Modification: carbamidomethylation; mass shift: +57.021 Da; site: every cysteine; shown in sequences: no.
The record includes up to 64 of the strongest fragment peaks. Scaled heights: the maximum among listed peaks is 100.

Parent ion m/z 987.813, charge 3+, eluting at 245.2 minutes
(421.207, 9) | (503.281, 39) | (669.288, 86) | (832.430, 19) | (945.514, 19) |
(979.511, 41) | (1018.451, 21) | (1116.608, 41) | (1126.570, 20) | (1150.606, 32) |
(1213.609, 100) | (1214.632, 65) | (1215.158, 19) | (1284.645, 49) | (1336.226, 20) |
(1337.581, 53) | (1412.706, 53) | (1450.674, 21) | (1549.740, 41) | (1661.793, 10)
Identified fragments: 503.281 = y4, 979.511 = y8, 1126.570 = y9, 1213.609 = y10, 1284.645 = y11, 1412.706 = y12, 1214.632 = y21^2+, 1018.451 = b9, 1337.581 = b12, 669.288 = b12^2+, 1450.674 = b13, 1549.740 = b14
Likeliest peptide: FEADARQEAFGDLVQASFYEAIVEQK
Confidence: good
Mods: none; Molecular formula: C133H197N33O44; Calculated mass: 2960.4192 Da; Intensity explained: 78%; Bond coverage: 10 of 25; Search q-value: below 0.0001; Protein: Trigger factor (tig, Q88KJ1); Protein positions: 58-83; Order taken from the database: F1-A5, R6-A9, F10-D12, Y19-I22, V23-K26

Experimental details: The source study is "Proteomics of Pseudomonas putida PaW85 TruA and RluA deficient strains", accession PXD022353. organism=Pseudomonas putida KT2440. Sample details: strain: PaW85 (KT2440 isogenic); material: whole cells; genotype: truA deletion; medium: M9 glucose + casamino acids; time: mid-log phase. Protease for the digest: trypsin. The instrument in this experiment was LTQ Orbitrap XL.